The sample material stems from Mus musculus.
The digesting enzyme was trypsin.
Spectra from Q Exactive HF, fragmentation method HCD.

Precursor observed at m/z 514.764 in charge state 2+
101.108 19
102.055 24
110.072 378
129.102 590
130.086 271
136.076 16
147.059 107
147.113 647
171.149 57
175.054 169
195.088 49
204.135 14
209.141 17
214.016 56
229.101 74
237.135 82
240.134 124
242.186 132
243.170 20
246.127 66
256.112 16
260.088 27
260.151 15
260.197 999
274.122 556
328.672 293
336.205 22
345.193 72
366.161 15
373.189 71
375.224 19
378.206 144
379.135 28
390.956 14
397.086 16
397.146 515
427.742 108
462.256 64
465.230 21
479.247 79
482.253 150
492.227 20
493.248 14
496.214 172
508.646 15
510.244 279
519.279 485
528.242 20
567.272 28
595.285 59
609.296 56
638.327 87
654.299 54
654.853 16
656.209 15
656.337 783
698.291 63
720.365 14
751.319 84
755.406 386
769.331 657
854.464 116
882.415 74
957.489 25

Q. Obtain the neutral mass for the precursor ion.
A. 1027.513 Da; that is (m/z − 1.00728) times 2.

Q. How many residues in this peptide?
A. Residues: 10.

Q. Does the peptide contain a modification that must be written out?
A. No modifications to list.

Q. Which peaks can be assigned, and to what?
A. 101.108 is imm(K), 110.072 is imm(H), 129.102 is y1-18, 130.086 is y1-17, 147.059 is a2, 147.113 is y1, 175.054 is b2, 195.088 is HG internal, 209.141 is VH-28 internal, 237.135 is VH internal, 242.186 is y2-18, 243.170 is y2-17, 246.127 is a3, 256.112 is b3-18, 260.088 is GSD internal, 260.197 is y2, 274.122 is b3, 328.672 is y6^2, 336.205 is VVH internal, 345.193 is a4, 373.189 is b4, 375.224 is y3, 378.206 is y7^2, 397.146 is HGSD internal, 427.742 is y8^2, 462.256 is y4, 479.247 is y9^2, 519.279 is y5, 567.272 is b6, 638.327 is y6-18, 654.299 is b7, 656.337 is y6, 751.319 is b8-18, 755.406 is y7, 769.331 is b8, 882.415 is b9, 957.489 is y9

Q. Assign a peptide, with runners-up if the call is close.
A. ACVVHGSDLK
Probability: 0.99
Also possible: none in contention

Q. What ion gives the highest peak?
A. That's y2 at m/z 260.197, in other words the last 2 residues (LK), charge 1+.

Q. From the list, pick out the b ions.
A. b2, b3, b4, b6, b7, b8 and b9.

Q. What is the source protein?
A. Sodium/potassium-transporting ATPase subunit alpha-1 (Atp1a1, Q8VDN2), residues 662 to 671 (not unique: other genes encoding it, 1).

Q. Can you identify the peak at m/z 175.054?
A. mz=175.054; ion=b2; description=the first 2 residues (AC), charge 1+